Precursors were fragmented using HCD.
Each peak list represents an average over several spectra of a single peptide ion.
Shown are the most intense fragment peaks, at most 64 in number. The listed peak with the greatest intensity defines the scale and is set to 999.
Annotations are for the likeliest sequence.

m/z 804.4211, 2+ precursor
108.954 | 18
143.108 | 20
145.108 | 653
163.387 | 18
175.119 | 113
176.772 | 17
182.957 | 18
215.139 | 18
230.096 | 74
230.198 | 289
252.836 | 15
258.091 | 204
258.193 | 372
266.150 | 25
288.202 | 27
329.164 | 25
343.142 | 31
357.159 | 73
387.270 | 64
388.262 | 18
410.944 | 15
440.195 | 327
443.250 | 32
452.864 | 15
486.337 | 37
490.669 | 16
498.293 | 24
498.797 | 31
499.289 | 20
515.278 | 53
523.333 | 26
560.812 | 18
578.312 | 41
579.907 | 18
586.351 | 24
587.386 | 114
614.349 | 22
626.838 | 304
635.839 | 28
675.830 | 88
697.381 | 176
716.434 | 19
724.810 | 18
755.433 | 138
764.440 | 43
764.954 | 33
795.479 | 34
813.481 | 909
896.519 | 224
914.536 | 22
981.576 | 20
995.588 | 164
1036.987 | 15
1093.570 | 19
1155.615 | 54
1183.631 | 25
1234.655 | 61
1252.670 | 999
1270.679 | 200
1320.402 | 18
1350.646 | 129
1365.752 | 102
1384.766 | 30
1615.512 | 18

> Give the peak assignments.
y1 +R 175.119; y2 +I 288.202; y3 +V 387.270; y4 +V 486.337; y5 +T 587.386; y6 +E 716.434; y7 +P 813.481; y9 +VT(+79.97) 1093.570; y11 +PC(+57.02) 1350.646; y11^2 675.830; b1 +(+144.10)-I 258.193; b3 +PC(+57.02) 515.278; b4 +V 614.349; y7-H2O 795.479; y8-H3PO4 896.519; y9-H3PO4 995.588; y9-H3PO4^2 498.293; y10-H3PO4 1155.615; y10-H3PO4^2 578.312; y11-H3PO4 1252.670; y11-H3PO4^2 626.838; b5-H3PO4 697.381; a1 230.198; a4 586.351; p-H3PO4^2 755.433; internal-PC(+57.02)-CO 230.096; internal-PC(+57.02) 258.091; internal-PC(+57.02)V 357.159; whole tag 145.108

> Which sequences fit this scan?
(+144.10)-IPC(+57.02)VT(+79.97)PETVVIR, probability 99%

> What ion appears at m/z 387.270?
The peak at m/z 387.270 is assigned to y3, which represents the last 3 residues (VIR), charge 1+.